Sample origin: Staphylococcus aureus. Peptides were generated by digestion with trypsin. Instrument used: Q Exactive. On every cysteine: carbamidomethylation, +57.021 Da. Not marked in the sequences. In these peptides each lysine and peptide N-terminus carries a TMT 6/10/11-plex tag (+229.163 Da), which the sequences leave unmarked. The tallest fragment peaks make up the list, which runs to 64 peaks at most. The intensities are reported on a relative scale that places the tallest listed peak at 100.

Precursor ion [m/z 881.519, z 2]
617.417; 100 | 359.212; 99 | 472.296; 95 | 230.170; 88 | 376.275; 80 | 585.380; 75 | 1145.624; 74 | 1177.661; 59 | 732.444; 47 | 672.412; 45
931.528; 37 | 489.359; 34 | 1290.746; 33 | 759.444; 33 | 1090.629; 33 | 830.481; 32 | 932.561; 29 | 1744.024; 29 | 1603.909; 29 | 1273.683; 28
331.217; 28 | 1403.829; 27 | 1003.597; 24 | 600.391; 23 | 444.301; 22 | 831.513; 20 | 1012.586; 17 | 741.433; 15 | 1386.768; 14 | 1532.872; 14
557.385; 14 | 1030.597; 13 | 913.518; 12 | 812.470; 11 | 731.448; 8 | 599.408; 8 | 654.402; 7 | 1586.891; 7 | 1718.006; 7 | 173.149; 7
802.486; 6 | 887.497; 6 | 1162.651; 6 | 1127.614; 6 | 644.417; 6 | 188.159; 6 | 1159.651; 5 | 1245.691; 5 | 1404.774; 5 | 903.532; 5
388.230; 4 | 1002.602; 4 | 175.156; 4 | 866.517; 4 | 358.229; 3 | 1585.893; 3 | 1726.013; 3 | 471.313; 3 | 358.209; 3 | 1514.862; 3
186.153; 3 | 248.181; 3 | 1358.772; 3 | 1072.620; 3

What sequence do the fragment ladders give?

The neutral mass calculated from the precursor m/z 881.519 and charge 2+ is 1761.023 Da.

y series, read from the C-terminus, beginning at water plus a proton (19.018):
y1 376.275: +357.257 = K(+229.16)
y2 489.359: +113.084 = L/I
y3 617.417: +128.058 = Q
y4 732.444: +115.027 = D
y5 831.513: +99.069 = V
y6 932.561: +101.048 = T
y7 1003.597: +71.036 = A
y8 1090.629: +87.032 = S
y9 1177.661: +87.032 = S
y10 1290.746: +113.085 = L/I
y11 1403.829: +113.083 = L/I
From the last y ion to the intact peptide (MH+): 358.20 = E with the terminal +229.16

b ladder (N-terminus first), start = proton (1.007):
b1 359.212: +358.205 = E with the terminal +229.16
b2 472.296: +113.084 = L/I
b3 585.380: +113.084 = L/I
b4 672.412: +87.032 = S
b5 759.444: +87.032 = S
b6 830.481: +71.037 = A
b7 931.528: +101.047 = T
b8 1030.597: +99.069 = V
b9 1145.624: +115.027 = D
b10 1273.683: +128.059 = Q
b11 1386.768: +113.085 = L/I
Final b -> MH+ less water: 357.25 = K(+229.16)

The match is the peptide ELLSSATVDQLK. Its calculated mass is 1761.029 Da. These steps cannot tell L from I.

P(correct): 99%
Fragment assignments: cleaved tag 230.170; a1 331.217; b1 359.212; y1 376.275; a2 444.301; b2 472.296; y2 489.359; a3 557.385; b3 585.380; y3-H2O 599.408; y3-NH3 600.391; y3 617.417; a4 644.417; b4-H2O 654.402; b4 672.412; a5 731.448; y4 732.444; b5-H2O 741.433; b5 759.444; a6 802.486; b6-H2O 812.470; b6 830.481; y5 831.513; a7 903.532; b7-H2O 913.518; b7 931.528; y6 932.561; a8 1002.602; y7 1003.597; b8-H2O 1012.586; b8 1030.597; y8-H2O 1072.620; y8 1090.629; b9-H2O 1127.614; b9 1145.624; y9-H2O 1159.651; y9 1177.661; a10 1245.691; b10 1273.683; y10 1290.746; a11 1358.772; b11 1386.768; y11 1403.829